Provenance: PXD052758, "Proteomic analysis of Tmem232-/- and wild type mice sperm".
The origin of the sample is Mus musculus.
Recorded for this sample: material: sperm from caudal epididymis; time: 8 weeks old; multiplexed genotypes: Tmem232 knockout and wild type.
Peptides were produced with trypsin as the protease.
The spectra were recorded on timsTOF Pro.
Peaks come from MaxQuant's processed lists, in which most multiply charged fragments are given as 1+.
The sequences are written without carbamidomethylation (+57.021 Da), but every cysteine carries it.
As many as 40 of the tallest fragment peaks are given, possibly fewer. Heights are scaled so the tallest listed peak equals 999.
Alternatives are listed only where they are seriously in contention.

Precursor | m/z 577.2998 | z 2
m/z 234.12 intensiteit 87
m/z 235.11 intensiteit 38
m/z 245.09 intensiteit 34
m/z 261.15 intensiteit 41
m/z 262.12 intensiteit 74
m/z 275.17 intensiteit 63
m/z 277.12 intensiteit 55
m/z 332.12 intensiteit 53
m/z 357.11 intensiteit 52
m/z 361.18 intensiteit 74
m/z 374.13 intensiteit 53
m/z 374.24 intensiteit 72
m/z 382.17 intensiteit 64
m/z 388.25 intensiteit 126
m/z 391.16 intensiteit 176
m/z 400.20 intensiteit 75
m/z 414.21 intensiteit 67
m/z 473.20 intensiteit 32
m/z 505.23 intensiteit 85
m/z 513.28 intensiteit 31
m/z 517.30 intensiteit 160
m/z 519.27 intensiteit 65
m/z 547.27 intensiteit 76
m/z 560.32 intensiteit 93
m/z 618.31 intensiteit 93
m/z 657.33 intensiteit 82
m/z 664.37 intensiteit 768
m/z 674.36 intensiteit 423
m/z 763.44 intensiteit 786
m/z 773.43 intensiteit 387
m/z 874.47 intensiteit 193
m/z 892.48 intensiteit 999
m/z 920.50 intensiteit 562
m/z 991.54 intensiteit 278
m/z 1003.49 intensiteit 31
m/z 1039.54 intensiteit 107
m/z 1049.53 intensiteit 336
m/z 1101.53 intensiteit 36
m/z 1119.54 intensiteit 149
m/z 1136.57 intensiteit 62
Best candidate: NFEVFEIGAK
Reliability: secure
Chemical formula: C54H80N12O16; Calculated monoisotopic mass: 1152.5815 Da; Precursor mass error: +3.1 ppm; Matched intensity: 54%; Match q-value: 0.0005; Order taken from the database: G8-K10
Fragment assignments: y3+ 275.17 | y4+ 388.25 | y5+ 517.30 | y6+ 664.37 | y7+ 763.44 | y8+ 892.48 | y9+ 1039.54 | b2+ 262.12 | b3+ 391.16 | y8-H2O+ 874.47 | b2-NH3+ 245.09 | b3-NH3+ 374.13 | b4-NH3+ 473.20 | a2+ 234.12 | internal-FE 277.12 | internal-EVFE 505.23